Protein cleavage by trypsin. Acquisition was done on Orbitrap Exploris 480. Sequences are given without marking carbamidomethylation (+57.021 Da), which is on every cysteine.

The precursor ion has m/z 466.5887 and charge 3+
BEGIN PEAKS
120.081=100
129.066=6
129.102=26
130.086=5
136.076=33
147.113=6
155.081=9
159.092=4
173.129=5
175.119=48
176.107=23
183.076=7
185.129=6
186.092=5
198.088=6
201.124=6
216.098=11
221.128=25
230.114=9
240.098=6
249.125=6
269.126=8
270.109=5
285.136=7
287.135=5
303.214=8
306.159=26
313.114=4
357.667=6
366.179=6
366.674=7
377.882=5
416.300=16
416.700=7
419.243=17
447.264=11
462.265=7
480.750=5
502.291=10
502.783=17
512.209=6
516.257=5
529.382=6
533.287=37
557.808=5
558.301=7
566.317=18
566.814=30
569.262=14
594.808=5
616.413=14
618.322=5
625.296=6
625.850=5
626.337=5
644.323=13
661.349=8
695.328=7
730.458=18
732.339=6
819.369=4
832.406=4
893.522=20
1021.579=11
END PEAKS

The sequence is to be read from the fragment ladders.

Precursor record: m/z 466.5887 | charge 3+ | neutral mass 1396.744 Da.

y ions in order from the C-terminus, measured from water plus a proton (19.018):
y1 175.119: +156.101 = R
y2 303.214: +128.095 = K
y3 416.300: +113.086 = L/I
y4 529.382: +113.082 = L/I
y5 616.413: +87.031 = S
y6 730.458: +114.045 = N
y7 893.522: +163.064 = Y
y8 1021.579: +128.057 = Q
From the end of the y ladder to the whole peptide (MH+): 376.17 = a gap (residues unknown)

Together the steps give [376.17]QYNSLLKR, with each open stretch written as its mass. Any L could be I.

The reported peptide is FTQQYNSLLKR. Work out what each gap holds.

- FTQ: calculated 376.175, observed 376.17
Its calculated mass is 1396.746 Da, and the precursor gives 1396.744.

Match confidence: 99%
Fragment ions:
* 120.081 = imm. F
* 175.119 = y1
* 136.076 = imm. Y
* 566.814 = y9-NH3^2
* 221.128 = a2
* 893.522 = y7
* 730.458 = y6
* 566.317 = y9-H2O^2
* 502.783 = y8-NH3^2
* 416.300 = y3
* 616.413 = y5
* 1021.579 = y8
* 447.264 = y7^2
* 502.291 = y8-H2O^2
* 230.114 = int TQ
* 303.214 = y2
* 529.382 = y4
* 249.125 = b2
* 201.124 = int SL
* 625.850 = y10^2
* 173.129 = int SL-CO